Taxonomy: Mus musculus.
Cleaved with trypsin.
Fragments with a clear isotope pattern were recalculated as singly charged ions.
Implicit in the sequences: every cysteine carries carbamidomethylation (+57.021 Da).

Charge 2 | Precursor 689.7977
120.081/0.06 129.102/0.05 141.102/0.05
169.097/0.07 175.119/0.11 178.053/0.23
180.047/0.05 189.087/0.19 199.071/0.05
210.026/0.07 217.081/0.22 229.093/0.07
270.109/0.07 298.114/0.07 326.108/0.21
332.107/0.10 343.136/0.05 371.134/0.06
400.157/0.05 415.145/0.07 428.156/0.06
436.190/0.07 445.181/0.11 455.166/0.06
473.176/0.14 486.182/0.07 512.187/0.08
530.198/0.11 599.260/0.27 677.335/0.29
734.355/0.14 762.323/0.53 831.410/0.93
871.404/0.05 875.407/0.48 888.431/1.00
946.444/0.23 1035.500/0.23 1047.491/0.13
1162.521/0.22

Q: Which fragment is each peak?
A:
| m/z | ion |
|---|---|
| 175.119 | y1 |
| 189.087 | a2 |
| 199.071 | b2-18 |
| 217.081 | b2 |
| 332.107 | b3 |
| 415.145 | b4-18 |
| 486.182 | b5-18 |
| 599.260 | y4 |
| 762.323 | y5 |
| 875.407 | y6 |
| 946.444 | y7 |
| 1047.491 | y8 |
| 1162.521 | y9 |

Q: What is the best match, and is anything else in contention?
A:
1. SEDTALYYCTR | almost certain, 99%

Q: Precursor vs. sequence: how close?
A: A theoretical m/z of 689.8008 puts the error at -4.5 ppm.

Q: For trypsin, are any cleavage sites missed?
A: Zero missed sites.

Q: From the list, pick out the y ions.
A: y1, y4, y5, y6, y7, y8 and y9.